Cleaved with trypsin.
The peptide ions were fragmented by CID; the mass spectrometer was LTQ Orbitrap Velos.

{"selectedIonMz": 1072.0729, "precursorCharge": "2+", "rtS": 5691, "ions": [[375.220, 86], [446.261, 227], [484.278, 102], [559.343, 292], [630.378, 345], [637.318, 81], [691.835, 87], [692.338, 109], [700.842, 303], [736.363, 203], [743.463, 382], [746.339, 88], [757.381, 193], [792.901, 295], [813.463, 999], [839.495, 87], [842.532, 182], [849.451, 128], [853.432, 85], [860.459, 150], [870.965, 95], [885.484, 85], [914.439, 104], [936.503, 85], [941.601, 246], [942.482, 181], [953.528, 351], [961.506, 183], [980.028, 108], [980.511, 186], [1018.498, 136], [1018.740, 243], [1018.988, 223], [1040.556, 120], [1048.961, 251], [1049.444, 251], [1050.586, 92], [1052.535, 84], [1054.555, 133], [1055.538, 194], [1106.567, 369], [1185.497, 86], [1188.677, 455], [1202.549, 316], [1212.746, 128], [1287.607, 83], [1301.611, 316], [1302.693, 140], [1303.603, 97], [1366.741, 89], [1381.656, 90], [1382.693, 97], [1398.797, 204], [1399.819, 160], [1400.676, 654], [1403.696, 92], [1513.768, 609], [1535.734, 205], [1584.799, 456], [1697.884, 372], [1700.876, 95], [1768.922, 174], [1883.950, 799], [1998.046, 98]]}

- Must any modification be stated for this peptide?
  Modifications to report: none.

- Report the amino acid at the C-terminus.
  Lysine (K).

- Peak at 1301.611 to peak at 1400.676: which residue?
  Here the gap is 99.065, a match for valine (V) with its residue mass of 99.068.

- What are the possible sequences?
  IASMDLNGERDVVLALADLK (high)

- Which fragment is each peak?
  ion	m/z
y15^2+	813.463
b18	1883.950
b13	1400.676
b14	1513.768
b15	1584.799
y7	743.463
b16	1697.884
y6	630.378
b11	1202.549
b12	1301.611
b13^2+	700.842
b15^2+	792.901
y5	559.343
y9	941.601
y4	446.261
y13	1398.797
b14^2+	757.381
y8	842.532
b18^2+	942.482
b17	1768.922
y11	1212.746
b16^2+	849.451
b13-NH3^2+	692.338
y18^2+	980.028
b13-H2O	1382.693
y16^2+	870.965
b13-H2O^2+	691.835
b11-NH3	1185.497
y3	375.220
y17^2+	936.503

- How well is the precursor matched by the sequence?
  The computed m/z is 1072.0750; the error is therefore -2.0 ppm.